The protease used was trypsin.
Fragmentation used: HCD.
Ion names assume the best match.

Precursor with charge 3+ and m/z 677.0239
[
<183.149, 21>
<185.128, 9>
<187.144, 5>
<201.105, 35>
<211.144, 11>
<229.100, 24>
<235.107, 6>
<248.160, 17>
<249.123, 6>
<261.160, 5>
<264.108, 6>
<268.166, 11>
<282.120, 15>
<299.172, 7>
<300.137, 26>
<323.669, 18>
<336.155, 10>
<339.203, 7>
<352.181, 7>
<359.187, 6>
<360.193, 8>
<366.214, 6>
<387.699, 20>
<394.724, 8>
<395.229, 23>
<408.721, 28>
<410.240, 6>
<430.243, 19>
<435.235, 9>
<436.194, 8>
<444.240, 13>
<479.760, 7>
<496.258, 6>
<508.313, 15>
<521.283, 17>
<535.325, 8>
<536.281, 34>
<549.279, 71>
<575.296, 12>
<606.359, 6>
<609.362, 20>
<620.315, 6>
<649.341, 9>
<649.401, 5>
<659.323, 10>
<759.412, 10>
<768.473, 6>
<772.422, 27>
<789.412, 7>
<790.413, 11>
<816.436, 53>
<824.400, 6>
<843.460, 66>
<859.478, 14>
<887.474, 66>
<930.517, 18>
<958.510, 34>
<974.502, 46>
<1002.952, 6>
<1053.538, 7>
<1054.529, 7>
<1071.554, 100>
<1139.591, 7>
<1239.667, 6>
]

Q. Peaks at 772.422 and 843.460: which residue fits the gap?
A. Gap: 71.038 | Match: alanine (A) | Residue mass: 71.037

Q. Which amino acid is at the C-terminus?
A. That is lysine (K).

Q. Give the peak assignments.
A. 248.160 = y2 +TK; 395.229 = y3 +F; 508.313 = y4 +L; 609.362 = y5 +T; 772.422 = y6 +Y; 843.460 = y7 +A; 974.502 = y8 +M; 1071.554 = y9 +P; 536.281 = y9(2+); 282.120 = b3 +SGH; 436.194 = b5 +PG; 549.279 = b6 +L; 323.669 = b7(2+) +P; 759.412 = b8 +L; 816.436 = b9 +G; 408.721 = b9(2+); 887.474 = b10 +A; 444.240 = b10(2+); 958.510 = b11 +A; 479.760 = b11(2+); 1053.538 = y9-H2O; 1054.529 = y9-NH3; 264.108 = b3-H2O; 435.235 = b10-H2O(2+); 620.315 = b14-H2O(2+); 521.283 = a6; 859.478 = a10; 930.517 = a11; 183.149 = internal LP-CO; 201.105 = internal PM-CO; 211.144 = internal LP; 229.100 = internal PM; 235.107 = internal AY; 249.123 = internal FT; 261.160 = internal LF; 268.166 = internal PGL; 300.137 = internal APM; 336.155 = internal AYT; 339.203 = internal PLGA; 410.240 = internal PLGAA; 535.325 = internal PGLPLG

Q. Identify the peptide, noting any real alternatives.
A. SGHPGLPLGAAPMAYTLFTK
ID confidence: 0.99

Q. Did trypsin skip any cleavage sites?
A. Missed cleavages: none.

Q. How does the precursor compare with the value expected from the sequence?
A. The m/z calculates to 677.0240, so the error is -0.2 ppm.

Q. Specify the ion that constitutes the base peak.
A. Ion: y9. m/z: 1071.554. Corresponds to the last 9 residues (PMAYTLFTK), charge 1+.

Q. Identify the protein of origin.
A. Transketolase (tkt, Q8KBB9), residues 45 to 64.